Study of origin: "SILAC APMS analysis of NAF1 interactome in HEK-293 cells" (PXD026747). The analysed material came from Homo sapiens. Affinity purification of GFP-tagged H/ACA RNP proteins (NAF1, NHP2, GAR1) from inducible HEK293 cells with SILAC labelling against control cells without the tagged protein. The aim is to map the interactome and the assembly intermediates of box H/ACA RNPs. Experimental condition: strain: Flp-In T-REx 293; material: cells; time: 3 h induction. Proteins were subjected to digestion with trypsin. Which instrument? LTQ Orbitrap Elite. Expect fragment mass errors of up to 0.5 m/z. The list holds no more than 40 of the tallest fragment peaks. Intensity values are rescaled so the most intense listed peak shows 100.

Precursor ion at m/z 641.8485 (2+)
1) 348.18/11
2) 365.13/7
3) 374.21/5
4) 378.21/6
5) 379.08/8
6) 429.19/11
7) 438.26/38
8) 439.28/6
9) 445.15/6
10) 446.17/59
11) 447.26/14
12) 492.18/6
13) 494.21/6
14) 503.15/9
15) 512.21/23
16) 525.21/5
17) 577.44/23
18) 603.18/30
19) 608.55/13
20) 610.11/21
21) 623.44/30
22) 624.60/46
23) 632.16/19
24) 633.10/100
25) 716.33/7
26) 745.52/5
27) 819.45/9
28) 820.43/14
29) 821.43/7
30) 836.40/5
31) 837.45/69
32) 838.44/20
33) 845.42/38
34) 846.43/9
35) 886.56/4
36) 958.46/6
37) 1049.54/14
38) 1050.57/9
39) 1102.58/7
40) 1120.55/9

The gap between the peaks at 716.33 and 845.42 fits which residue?
The step is 129.09; glutamate (E) has residue mass 129.04 and matches it.

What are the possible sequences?
R(+6.02)APDQAAEIGSR(+6.02) (very high)

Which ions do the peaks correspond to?
429.19 b4-NH3
438.26 y4
439.28 y4 iso1
446.17 b4
447.26 b4 iso1
525.21 y10^2
633.10 p-H2O^2
716.33 b7
819.45 y8-H2O
820.43 y8-NH3
821.43 y8-NH3 iso1
837.45 y8
838.44 y8 iso1
845.42 b8
846.43 b8 iso1
958.46 b9
1049.54 y10
1050.57 y10 iso1
1120.55 y11